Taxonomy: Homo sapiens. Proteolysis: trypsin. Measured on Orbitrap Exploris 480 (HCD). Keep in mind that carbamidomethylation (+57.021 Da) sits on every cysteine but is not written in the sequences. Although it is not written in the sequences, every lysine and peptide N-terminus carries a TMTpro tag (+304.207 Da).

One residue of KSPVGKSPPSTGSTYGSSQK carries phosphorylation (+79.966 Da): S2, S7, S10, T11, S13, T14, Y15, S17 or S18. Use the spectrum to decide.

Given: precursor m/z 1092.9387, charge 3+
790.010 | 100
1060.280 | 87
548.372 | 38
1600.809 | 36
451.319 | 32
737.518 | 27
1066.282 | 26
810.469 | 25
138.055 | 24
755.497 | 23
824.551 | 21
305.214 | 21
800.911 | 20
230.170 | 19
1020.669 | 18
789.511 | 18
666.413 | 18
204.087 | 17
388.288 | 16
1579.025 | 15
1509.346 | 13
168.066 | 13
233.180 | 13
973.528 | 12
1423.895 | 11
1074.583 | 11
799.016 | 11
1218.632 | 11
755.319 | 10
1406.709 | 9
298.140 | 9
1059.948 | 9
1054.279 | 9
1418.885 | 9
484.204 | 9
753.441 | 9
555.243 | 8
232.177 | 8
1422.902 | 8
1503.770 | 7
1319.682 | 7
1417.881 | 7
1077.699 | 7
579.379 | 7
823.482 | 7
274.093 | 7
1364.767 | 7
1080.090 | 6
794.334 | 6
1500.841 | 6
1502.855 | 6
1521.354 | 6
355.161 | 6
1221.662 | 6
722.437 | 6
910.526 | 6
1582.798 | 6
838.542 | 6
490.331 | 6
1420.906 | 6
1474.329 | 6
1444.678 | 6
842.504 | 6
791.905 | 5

Site = S7; peptide = KSPVGKS(ph)PPSTGSTYGSSQK. Ion evidence (y13++ at 800.911, y11 at 1406.709 and y13 at 1600.809) fits S7, not S10. Take y13++ at 800.911, y11 at 1406.709 and y13 at 1600.809: this evidence fits S7 and not T11. A fit to b6++ at 755.497, b2 at 824.551 and b4 at 1020.669 is obtained with S7 and not with S2.

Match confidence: near certain, 99%
Matched peaks: [(790.010, "b7-H3PO4++"), (1060.280, "prec-H3PO4+++"), (1600.809, "y13"), (451.319, "y1"), (737.518, "b1"), (810.469, "y5"), (755.497, "b6++"), (824.551, "b2"), (305.214, "tag ion"), (800.911, "y13++"), (1020.669, "b4"), (666.413, "y3"), (1579.025, "b7-H3PO4"), (973.528, "y6"), (1074.583, "y7"), (1218.632, "y9"), (1406.709, "y11"), (753.441, "y4"), (1503.770, "y12"), (1319.682, "y10"), (1077.699, "b5"), (579.379, "y2"), (1364.767, "b19-H3PO4++"), (1080.090, "y16-H3PO4++"), (1221.662, "y19-H3PO4++"), (1582.798, "y13-H2O"), (838.542, "b8-H3PO4++"), (490.331, "int. GK"), (791.905, "y13-H2O++")]